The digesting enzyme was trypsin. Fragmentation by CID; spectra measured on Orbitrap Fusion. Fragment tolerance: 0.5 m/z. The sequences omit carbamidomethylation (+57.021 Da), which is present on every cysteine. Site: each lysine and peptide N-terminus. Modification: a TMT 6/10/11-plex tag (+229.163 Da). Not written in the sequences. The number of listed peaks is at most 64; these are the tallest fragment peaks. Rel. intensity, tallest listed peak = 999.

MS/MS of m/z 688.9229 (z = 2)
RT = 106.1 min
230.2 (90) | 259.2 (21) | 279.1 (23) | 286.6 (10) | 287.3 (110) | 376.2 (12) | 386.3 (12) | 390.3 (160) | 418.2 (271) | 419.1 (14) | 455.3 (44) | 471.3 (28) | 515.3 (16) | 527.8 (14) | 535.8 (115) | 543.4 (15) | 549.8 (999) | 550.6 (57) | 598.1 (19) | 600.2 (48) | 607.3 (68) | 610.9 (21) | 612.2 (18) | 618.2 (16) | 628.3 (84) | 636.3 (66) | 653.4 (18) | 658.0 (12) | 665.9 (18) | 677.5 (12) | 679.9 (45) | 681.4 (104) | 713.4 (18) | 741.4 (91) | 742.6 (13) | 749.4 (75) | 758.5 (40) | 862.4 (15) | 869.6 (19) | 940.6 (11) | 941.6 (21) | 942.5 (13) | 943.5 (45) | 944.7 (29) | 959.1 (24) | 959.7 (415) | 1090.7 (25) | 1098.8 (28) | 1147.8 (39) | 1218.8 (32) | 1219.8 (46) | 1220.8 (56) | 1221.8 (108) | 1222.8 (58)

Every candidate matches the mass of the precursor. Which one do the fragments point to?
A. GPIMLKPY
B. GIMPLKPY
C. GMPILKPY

Choose C, GMPILKPY. Matched ions (b and y): 10 for A, 10 for B and 14 for C.

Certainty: secure
Fragment ions:
- 279.1: y2
- 636.3: y3
- 749.4: y4
- 959.7: y6
- 1090.7: y7
- 287.3: b1
- 418.2: b2
- 628.3: b4
- 741.4: b5
- 1098.8: b6
- 549.8: b6^2
- 941.6: y6-18
- 259.2: a1
- 390.3: a2
- 679.9: precursor-18^2
- 419.1: b2 13C
- 742.6: b5 13C